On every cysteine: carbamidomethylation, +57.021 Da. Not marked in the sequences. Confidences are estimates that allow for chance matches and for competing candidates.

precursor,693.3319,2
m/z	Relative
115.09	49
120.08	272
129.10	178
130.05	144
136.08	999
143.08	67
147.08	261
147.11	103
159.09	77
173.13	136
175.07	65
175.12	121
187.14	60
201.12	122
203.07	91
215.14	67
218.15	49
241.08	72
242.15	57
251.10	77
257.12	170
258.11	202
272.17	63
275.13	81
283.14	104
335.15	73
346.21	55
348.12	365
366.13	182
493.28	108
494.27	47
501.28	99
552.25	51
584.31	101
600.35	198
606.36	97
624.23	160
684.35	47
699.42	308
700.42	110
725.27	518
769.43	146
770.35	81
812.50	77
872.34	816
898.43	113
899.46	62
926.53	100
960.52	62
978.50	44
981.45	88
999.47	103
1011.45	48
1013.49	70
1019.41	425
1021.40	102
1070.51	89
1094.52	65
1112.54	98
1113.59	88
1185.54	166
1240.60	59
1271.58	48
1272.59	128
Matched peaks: 120.08 [imm(F)], 129.10 [y1-H2O], 136.08 [imm(Y)], 147.11 [y1], 173.13 [a2], 201.12 [b2], 218.15 [y2], 346.21 [y3], 493.28 [y4], 606.36 [y5], 769.43 [y6], 1013.49 [y8], 1070.51 [y9], 1185.54 [y10]
Best candidate: LSDGN[+0.9840]EYLFQAK
Conf.: strong
Could also be: none found
Mods: deamidation on N5
Chemical formula: C62H92N14O22
Calculated mass: 1384.6511 Da
Mass error: -1.3 ppm
Backbone bonds with an ion: 9 of 11
Source protein: Spectrin beta chain, non-erythrocytic 1 (Sptbn1, Q62261)
Organism: Mus musculus
Residues the ladder does not order: L1-S2, N5-E6

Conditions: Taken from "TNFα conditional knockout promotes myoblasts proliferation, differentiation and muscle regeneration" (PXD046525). Sample species: Mus musculus. Conditions of this sample: material: primary myoblasts; genotype: floxed control (Tnf flox); time: 2 days differentiation; extract: nuclear protein fraction. The sample was digested using trypsin. Instrument: Orbitrap Exploris 480, HCD.